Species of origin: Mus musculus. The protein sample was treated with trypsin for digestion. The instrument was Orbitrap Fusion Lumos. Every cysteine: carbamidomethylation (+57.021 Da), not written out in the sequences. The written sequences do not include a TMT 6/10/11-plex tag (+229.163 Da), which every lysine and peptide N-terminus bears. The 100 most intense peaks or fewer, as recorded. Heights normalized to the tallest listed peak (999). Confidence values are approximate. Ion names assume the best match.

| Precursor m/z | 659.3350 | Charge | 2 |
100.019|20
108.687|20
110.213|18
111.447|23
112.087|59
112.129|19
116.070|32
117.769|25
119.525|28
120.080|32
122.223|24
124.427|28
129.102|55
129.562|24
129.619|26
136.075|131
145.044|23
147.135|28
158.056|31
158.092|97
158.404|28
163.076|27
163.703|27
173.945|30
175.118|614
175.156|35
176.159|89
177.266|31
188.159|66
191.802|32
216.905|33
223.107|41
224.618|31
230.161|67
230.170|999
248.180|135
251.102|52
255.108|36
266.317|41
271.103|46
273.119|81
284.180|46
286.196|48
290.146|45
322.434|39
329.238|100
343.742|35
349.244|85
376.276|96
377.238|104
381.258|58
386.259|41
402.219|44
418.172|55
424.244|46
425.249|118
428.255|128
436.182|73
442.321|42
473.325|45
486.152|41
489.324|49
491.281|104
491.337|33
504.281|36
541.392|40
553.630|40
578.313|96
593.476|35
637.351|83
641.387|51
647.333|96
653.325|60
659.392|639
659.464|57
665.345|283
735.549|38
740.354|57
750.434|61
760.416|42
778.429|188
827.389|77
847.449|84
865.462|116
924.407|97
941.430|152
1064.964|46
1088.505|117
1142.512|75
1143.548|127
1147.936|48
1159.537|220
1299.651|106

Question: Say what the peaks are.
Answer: 175.12: y1; 290.15: y2; 653.33: y5; 740.35: y6; 827.39: y7; 941.43: y8; 377.24: b1; 491.28: b2; 578.31: b3; 665.35: b4; 778.43: b5; 865.46: b6; 1143.55: b8; 158.09: y1-17; 273.12: y2-17; 436.18: y3-17; 924.41: y8-17; 647.33: b4-18; 760.42: b5-18; 847.45: b6-18; 349.24: a1; 637.35: a4; 750.43: a5; 112.09: Imm-R-17; 120.08: Imm-F; 136.08: Imm-Y; 230.17: tag ion

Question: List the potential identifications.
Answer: FNSSISYDR 99%

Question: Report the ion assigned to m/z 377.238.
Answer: The peak at m/z 377.238 is assigned to b1, which represents the first residue (F), charge 1+.

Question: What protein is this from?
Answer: Argininosuccinate lyase (Asl, Q91YI0), residues 24 to 32.